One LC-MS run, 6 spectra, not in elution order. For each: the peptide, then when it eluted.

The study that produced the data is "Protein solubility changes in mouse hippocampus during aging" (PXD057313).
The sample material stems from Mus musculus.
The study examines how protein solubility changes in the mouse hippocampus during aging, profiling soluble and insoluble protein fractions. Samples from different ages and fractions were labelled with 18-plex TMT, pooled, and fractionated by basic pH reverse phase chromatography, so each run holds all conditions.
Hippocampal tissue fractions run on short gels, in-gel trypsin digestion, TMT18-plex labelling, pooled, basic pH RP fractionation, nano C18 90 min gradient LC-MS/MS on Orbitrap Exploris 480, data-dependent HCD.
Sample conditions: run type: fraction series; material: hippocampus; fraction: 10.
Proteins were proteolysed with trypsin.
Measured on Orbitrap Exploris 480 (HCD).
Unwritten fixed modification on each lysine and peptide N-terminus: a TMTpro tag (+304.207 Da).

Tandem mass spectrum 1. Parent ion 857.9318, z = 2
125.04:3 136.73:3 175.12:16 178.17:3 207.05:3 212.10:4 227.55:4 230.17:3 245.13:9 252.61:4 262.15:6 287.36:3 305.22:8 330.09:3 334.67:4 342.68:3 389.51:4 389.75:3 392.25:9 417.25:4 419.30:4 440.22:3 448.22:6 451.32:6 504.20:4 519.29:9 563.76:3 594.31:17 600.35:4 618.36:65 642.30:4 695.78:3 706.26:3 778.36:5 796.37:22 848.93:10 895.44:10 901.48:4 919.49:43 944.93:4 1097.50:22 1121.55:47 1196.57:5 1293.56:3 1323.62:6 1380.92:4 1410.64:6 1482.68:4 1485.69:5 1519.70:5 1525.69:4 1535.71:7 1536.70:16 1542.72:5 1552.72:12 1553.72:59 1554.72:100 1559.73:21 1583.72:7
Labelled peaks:
175.12,y1
262.15,y2
519.29,y5
618.36,y6
919.49,y9
1121.55,y11
1323.62,y13
392.25,b1
594.31,b3
796.37,b5
895.44,b6
1097.50,b8
1196.57,b9
245.13,y2-NH3
600.35,y6-H2O
901.48,y9-H2O
778.36,b5-H2O
848.93,precursor-H2O²⁺
305.22,whole tag
Matches:
1) SSDSDVSDVSAVSR (very strong, 99%)
Recorded at 56.5 min

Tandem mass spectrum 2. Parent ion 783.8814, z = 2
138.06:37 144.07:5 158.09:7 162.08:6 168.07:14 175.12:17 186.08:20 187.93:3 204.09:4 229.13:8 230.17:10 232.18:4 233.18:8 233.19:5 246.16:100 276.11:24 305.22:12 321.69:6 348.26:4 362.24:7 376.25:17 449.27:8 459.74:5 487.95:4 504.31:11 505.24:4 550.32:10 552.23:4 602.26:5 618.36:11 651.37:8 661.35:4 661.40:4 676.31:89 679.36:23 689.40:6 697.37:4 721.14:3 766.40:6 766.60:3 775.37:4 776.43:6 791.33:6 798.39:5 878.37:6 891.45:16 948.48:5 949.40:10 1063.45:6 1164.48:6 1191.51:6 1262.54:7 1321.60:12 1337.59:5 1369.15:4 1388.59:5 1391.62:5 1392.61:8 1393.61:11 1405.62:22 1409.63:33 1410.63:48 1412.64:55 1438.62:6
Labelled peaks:
175.12,y1
246.16,y2
505.24,y5
676.31,y7
791.33,y8
878.37,y9
949.40,y10
1063.45,y11
1191.51,y12
376.25,b1
504.31,b2
618.36,b3
689.40,b4
776.43,b5
891.45,b6
948.48,b7
1321.60,b11
158.09,y1-NH3
229.13,y2-NH3
602.26,y6-NH3
348.26,a1
661.40,a4
775.37,precursor-NH3²⁺
305.22,whole tag
Matches:
1) AQNASDGNSGDAR (very strong, 99%)
Recorded at 11.1 min

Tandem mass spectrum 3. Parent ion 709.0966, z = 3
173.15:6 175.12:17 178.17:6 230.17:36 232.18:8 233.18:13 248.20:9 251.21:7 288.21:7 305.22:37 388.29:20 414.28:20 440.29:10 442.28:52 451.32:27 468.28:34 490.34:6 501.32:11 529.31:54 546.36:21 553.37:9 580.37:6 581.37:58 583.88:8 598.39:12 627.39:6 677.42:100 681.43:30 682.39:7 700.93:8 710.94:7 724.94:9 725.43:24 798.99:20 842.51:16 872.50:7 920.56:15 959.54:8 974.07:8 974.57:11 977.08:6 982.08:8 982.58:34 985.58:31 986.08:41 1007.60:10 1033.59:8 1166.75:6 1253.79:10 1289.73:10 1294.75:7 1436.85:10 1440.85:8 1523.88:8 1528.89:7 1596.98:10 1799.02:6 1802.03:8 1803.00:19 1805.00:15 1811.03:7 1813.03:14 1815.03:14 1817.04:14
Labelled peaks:
451.32,y1
580.37,y2
677.42,y3
1166.75,y5
583.88,y5²⁺
1253.79,y6
627.39,y6²⁺
700.93,y7²⁺
1596.98,y9
798.99,y9²⁺
842.51,y10²⁺
442.28,b1
529.31,b2
725.43,b4
872.50,b5
959.54,b6
724.94,b8²⁺
546.36,y4-H2O²⁺
1528.89,b9-NH3
414.28,a1
501.32,a2
920.56,int(PVFSGK)
305.22,whole tag
Matches:
1) HSPVFSGKPEK (very strong, 99%)
Recorded at 69.5 min

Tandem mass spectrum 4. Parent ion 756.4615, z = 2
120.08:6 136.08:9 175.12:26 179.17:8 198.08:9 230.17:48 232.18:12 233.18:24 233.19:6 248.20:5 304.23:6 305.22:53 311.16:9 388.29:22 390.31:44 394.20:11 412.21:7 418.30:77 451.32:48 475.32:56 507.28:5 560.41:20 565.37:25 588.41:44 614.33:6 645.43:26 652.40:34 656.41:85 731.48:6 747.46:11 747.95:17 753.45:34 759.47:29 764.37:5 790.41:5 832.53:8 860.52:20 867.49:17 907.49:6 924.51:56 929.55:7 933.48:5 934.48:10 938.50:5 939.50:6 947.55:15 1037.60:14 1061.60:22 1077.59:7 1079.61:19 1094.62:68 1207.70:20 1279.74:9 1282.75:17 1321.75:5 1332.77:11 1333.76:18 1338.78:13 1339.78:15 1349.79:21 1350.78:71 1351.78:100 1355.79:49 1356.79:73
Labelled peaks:
451.32,y1
565.37,y2
652.40,y3
753.45,y4
867.49,y5
924.51,y6
1037.60,y7
1094.62,y8
418.30,b1
475.32,b2
588.41,b3
645.43,b4
759.47,b5
860.52,b6
947.55,b7
1061.60,b8
907.49,y6-NH3
1077.59,y8-NH3
929.55,b7-H2O
390.31,a1
560.41,a3
731.48,a5
832.53,a6
747.46,precursor-H2O²⁺
747.95,precursor-NH3²⁺
305.22,whole tag
Matches:
1) LGLGNTSNK (very strong, 99%)
Recorded at 84.9 min

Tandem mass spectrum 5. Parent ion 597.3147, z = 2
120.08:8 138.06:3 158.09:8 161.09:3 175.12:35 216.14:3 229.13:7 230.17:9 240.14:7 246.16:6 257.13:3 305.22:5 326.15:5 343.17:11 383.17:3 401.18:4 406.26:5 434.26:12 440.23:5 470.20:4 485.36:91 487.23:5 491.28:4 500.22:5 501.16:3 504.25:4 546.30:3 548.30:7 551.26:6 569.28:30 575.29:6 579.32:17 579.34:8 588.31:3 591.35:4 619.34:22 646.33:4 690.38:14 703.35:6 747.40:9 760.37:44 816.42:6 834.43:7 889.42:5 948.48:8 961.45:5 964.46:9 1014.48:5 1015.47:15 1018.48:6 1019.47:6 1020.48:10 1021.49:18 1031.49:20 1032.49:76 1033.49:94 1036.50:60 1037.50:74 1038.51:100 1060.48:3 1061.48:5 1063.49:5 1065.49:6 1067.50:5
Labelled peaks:
175.12,y1
246.16,y2
504.25,y5
575.29,y6
646.33,y7
703.35,y8
760.37,y9
434.26,b1
491.28,b2
548.30,b3
619.34,b4
690.38,b5
747.40,b6
834.43,b7
948.48,b8
158.09,y1-NH3
229.13,y2-NH3
343.17,y3-NH3
487.23,y5-NH3
816.42,b7-H2O
406.26,a1
591.35,a4
588.31,precursor-H2O²⁺
257.13,int(GGAA)
305.22,whole tag
Matches:
1) EGGAAGSNAR (strong, 90%)
Recorded at 10.4 min

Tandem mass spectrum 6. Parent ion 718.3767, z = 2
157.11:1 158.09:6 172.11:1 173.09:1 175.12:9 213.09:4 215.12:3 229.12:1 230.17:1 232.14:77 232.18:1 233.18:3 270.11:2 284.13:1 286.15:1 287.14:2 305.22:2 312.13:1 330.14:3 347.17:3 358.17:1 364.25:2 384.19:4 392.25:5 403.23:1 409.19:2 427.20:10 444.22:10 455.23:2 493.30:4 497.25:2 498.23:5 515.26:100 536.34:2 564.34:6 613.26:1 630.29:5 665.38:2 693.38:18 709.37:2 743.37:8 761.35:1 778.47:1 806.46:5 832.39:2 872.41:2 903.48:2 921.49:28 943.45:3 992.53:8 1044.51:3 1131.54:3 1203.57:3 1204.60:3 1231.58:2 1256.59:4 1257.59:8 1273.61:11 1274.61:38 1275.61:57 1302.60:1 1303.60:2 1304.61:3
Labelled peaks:
175.12,y1
232.14,y2
347.17,y3
444.22,y4
515.26,y5
630.29,y6
743.37,y7
872.41,y8
943.45,y9
1044.51,y10
392.25,b1
493.30,b2
564.34,b3
693.38,b4
806.46,b5
921.49,b6
992.53,b7
1204.60,b9
157.11,y1-H2O
158.09,y1-NH3
215.12,y2-NH3
330.14,y3-NH3
427.20,y4-NH3
497.25,y5-H2O
498.23,y5-NH3
613.26,y6-NH3
903.48,b6-H2O
364.25,a1
536.34,a3
665.38,a4
778.47,a5
709.37,precursor-H2O²⁺
173.09,int(TA)
213.09,int(PD)
229.12,int(ID)
270.11,int(PDG)
284.13,int(DAP)
305.22,whole tag
Matches:
1) STAEIDAPDGR (very strong, 99%)
Recorded at 45.9 min